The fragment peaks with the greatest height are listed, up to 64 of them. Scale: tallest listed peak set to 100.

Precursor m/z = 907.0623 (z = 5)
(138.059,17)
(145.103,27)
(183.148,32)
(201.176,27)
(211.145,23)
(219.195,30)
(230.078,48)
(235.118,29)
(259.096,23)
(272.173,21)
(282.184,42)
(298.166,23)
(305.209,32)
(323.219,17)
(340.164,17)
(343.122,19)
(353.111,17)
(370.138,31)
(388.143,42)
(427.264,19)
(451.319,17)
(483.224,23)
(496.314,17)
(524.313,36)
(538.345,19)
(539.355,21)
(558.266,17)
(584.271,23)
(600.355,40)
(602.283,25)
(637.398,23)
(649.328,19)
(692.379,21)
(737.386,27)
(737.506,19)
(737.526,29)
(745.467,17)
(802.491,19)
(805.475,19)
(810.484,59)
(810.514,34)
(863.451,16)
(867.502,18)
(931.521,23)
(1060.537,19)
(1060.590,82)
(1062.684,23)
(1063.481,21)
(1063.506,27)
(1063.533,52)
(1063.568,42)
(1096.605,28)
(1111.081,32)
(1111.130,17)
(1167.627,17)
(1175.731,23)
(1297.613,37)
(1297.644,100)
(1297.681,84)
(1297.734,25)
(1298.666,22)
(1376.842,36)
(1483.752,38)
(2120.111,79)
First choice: [+304.2054]-K[+304.2054]PVEISNLNEESGDAVEDLDDVAEQDEGDPISLQPR
Estimated confidence: probable, 90%
Modified residues: an iTRAQ 8-plex tag on the N-terminus and an iTRAQ 8-plex tag on K1
Chemical formula: C177[13C]14H308N50[15N]2O74
Calculated mass: 4530.2347 Da
Protein match: Eukaryotic translation initiation factor 2 subunit beta (Ahy_A01g004229, A0A445EVB2)
Organism: Arachis hypogaea
Precursor neutral mass: 4530.275 Da
Peak assignments:
ion	m/z
y2	272.173
y5	600.355
b1	737.506
b8 2+	745.467
b9 2+	802.491
y7	810.484
b11 2+	931.521
b4	1062.684
b15 2+	1096.605
b7	1376.842

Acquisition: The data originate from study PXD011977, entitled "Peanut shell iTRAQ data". Source species: Arachis hypogaea. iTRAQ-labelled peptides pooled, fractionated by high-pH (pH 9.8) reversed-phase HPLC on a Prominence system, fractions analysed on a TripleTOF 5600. The sample: run type: fraction series; material: shell; extract: high-pH reversed-phase peptide fraction; itraq channels: mixed treatment conditions. The protein sample was treated with trypsin for digestion. Measured on TripleTOF 5600.